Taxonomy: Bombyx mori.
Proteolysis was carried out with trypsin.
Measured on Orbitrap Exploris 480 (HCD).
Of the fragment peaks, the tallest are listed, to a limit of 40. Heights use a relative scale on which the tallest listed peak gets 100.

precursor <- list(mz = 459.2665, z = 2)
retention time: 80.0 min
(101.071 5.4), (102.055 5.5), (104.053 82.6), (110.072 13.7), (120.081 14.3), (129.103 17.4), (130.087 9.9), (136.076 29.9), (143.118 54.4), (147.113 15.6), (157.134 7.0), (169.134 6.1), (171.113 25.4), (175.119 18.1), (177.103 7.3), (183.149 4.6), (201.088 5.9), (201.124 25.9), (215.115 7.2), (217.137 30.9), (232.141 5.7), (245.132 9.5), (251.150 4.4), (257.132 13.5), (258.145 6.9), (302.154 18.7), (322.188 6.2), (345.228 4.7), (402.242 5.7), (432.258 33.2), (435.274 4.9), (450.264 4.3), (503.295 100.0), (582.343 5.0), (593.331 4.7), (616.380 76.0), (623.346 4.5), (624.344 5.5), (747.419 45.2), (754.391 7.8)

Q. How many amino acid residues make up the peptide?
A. The peptide is 9 residues long.

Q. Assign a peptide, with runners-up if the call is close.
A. GLMLASLGR - near certain, 99%

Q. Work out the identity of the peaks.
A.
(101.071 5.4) n/a, (102.055 5.5) n/a, (104.053 82.6) immonium M, (110.072 13.7) n/a, (120.081 14.3) n/a, (129.103 17.4) n/a, (130.087 9.9) n/a, (136.076 29.9) n/a, (143.118 54.4) a2, (147.113 15.6) n/a, (157.134 7.0) n/a, (169.134 6.1) n/a, (171.113 25.4) b2, (175.119 18.1) y1, (177.103 7.3) n/a, (183.149 4.6) n/a, (201.088 5.9) n/a, (201.124 25.9) int(SL), (215.115 7.2) y2-17, (217.137 30.9) int(LM-28), (232.141 5.7) y2, (245.132 9.5) int(LM), (251.150 4.4) n/a, (257.132 13.5) n/a, (258.145 6.9) int(SLG), (302.154 18.7) b3, (322.188 6.2) n/a, (345.228 4.7) y3, (402.242 5.7) n/a, (432.258 33.2) y4, (435.274 4.9) n/a, (450.264 4.3) precursor-18^2, (503.295 100.0) y5, (582.343 5.0) n/a, (593.331 4.7) n/a, (616.380 76.0) y6, (623.346 4.5) n/a, (624.344 5.5) n/a, (747.419 45.2) y7, (754.391 7.8) n/a

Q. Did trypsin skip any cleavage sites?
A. No.

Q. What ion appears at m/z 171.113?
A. That's b2 at m/z 171.113, in other words the first 2 residues (GL), charge 1+.

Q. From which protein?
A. RING-type E3 ubiquitin transferase (A0A8R2QTZ9), residues 306 to 314; number of other genes with the same peptide: 1.

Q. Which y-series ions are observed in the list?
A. y1, y2, y3, y4, y5, y6 and y7.